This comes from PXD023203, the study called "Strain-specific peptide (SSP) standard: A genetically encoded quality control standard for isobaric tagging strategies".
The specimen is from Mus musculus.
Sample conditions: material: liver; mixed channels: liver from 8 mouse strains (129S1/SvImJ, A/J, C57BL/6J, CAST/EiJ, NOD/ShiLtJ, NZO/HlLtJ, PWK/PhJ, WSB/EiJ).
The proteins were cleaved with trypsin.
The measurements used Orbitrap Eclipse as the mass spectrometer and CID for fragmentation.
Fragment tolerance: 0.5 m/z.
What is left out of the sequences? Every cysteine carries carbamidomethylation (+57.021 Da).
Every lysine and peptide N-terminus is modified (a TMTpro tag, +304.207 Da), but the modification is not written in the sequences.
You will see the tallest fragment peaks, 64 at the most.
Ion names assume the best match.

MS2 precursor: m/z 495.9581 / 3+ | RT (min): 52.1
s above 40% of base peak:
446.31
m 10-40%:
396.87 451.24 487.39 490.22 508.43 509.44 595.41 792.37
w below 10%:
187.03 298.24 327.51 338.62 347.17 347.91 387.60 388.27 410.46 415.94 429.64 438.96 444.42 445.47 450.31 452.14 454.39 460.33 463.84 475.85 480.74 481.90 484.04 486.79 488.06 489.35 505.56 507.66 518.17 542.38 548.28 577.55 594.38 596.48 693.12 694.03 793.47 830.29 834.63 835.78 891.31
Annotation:
m/z 451.24: y1
m/z 508.43: y2
m/z 595.41: y3
m/z 347.91: y4²⁺
m/z 594.38: b2
m/z 693.12: b3
m/z 792.37: b4
m/z 396.87: b4²⁺
m/z 446.31: b5²⁺
m/z 480.74: b6-H2O²⁺
m/z 452.14: y1 M+1
m/z 509.44: y2 M+1
m/z 596.48: y3 M+1
Proposed sequence: CEVVVSGK [99%]
Explained intensity: 67%; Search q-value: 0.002; Source protein: Small ribosomal subunit protein uS3 (Rps3, P62908); Location: 134-141; Protein's organism: Mus musculus; Cleavage: one end was not made by the enzyme; Order not shown by the fragments: C1-E2